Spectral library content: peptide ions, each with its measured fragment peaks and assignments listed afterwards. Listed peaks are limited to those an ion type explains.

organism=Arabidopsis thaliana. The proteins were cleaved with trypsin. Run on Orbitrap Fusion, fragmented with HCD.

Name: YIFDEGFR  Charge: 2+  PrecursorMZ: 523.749
86.096 261 imm(L/I)
120.080 178 imm(F)
136.075 840 imm(Y)
158.091 18 y1-NH3
175.118 61 y1
249.159 715 a2
263.104 17 FD internal
277.154 102 b2
362.181 23 y3-NH3
379.209 111 y3
449.169 20 FDEG internal
508.251 336 y4
606.252 15 y5-NH3
623.278 189 y5
753.312 22 y6-NH3
770.345 999 y6
883.428 157 y7
Assignment confidence: very high, 99%

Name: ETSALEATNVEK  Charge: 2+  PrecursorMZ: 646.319
129.102 174 y1-H2O
203.102 163 a2
213.087 215 b2-H2O
231.098 130 b2
258.145 150 y2-H2O
300.119 267 b3-H2O
325.151 133 NVE-H2O internal
343.161 126 NVE internal
371.157 436 b4-H2O
375.223 133 y3
489.269 143 y4
590.317 193 y5
661.352 553 y6
772.385 214 y7-H2O
790.395 999 y7
903.479 650 y8
974.514 219 y9
1061.548 351 y10
Assignment confidence: very high, 99%